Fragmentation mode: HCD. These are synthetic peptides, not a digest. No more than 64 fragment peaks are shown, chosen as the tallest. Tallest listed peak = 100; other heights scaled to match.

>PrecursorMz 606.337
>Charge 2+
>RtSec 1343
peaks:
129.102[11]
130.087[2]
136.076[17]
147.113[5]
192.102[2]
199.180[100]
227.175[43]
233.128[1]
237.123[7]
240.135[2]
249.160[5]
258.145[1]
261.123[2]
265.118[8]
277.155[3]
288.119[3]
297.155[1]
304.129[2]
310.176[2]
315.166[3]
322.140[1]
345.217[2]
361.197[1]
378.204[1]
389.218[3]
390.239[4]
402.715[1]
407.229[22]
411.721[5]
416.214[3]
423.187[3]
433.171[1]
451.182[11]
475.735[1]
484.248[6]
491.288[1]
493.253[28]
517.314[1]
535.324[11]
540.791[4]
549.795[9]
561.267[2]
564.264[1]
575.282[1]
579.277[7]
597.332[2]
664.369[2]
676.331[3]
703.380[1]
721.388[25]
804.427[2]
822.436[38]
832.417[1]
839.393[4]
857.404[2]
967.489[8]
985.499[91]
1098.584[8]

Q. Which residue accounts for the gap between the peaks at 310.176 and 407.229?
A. The two peaks differ by 97.053; this matches proline (P), residue mass 97.053.

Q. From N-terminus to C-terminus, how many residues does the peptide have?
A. 10 residues in total.

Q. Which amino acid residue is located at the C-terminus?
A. Residue: lysine (K).

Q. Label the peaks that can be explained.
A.
147.113  y1 +K
310.176  y2 +Y
407.229  y3 +P
535.324  y4 +K
664.369  y5 +E
721.388  y6 +G
361.197  y6(2+)
822.436  y7 +T
411.721  y7(2+)
985.499  y8 +Y
493.253  y8(2+)
1098.584  y9 +I
549.795  y9(2+)
227.175  b2 +II
390.239  b3 +Y
491.288  b4 +T
129.102  y1-H2O
130.087  y1-NH3
389.218  y3-H2O
517.314  y4-H2O
703.380  y6-H2O
804.427  y7-H2O
402.715  y7-H2O(2+)
967.489  y8-H2O
484.248  y8-H2O(2+)
540.791  y9-H2O(2+)
199.180  a2
597.332  parent-H2O(2+)
233.128  PY-CO internal
237.123  YT-CO internal
240.135  EK-H2O internal
249.160  IY-CO internal
258.145  EK internal
261.123  PY internal
265.118  YT internal
277.155  IY internal
288.119  TGE internal
297.155  GEK-H2O internal
304.129  YTG-H2O internal
315.166  GEK internal
322.140  YTG internal
378.204  IYT internal
416.214  TGEK internal
451.182  YTGE internal
136.076  imm. Y

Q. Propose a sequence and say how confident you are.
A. IIYTGEKPYK
Confidence: 0.99

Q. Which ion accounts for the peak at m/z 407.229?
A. For m/z 407.229, the assignment is y3: the last 3 residues (PYK), charge 1+.